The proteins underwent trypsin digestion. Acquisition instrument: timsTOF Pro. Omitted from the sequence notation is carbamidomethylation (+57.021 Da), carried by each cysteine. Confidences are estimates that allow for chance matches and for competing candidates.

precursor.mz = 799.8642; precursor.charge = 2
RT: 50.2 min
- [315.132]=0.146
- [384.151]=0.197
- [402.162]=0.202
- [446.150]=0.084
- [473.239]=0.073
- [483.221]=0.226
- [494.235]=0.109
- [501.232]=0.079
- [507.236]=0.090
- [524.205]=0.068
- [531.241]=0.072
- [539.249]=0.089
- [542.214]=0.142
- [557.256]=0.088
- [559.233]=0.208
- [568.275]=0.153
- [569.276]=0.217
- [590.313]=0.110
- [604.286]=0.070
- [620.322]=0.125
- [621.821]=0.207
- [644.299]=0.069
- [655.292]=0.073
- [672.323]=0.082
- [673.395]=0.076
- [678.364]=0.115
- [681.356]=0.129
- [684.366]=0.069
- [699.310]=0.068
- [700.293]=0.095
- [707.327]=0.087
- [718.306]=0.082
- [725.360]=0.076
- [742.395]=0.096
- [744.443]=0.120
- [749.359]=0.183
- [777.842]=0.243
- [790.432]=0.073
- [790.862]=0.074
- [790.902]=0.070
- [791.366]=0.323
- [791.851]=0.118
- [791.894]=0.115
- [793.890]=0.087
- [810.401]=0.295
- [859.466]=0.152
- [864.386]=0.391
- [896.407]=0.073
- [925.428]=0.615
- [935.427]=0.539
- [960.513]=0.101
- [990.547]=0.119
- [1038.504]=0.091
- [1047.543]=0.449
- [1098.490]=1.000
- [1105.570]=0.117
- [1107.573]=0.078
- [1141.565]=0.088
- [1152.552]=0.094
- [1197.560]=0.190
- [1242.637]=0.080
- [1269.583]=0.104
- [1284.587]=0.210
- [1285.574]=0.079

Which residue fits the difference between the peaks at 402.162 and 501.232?
The spacing of 99.070 matches valine (V), whose residue mass is 99.068.

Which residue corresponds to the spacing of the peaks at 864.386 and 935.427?
Gap of 71.041 observed, consistent with residue mass 71.037 for alanine (A).

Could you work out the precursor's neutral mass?
1597.714 Da, i.e. (m/z − 1.00728) × 2.

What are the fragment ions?
- 507.236: y_4
- 620.322: y_5 +L
- 749.359: y_6 +E
- 864.386: y_7 +D
- 935.427: y_8 +A
- 1098.490: y_9 +Y
- 1197.560: y_10 +V
- 1284.587: y_11 +S
- 707.327: y_12++ +E
- 315.132: b_3 +NAE
- 402.162: b_4 +S
- 501.232: b_5 +V
- 384.151: b_4-H2O
- 483.221: b_5-H2O
- 718.306: b_7-NH3
- 473.239: a_5
- 790.862: precursor-H2O++

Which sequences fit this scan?
#1 NAESVYADELNSMR [99%]
Probable second peptide in the scan: DQLHDSLSLNTLDK, 2+, precursor 799.91. Ions: b_4 494.235, y_5 590.313, y_7 790.432, b_8 896.407, y_9 990.547, y_10 1105.570, y_11 1242.637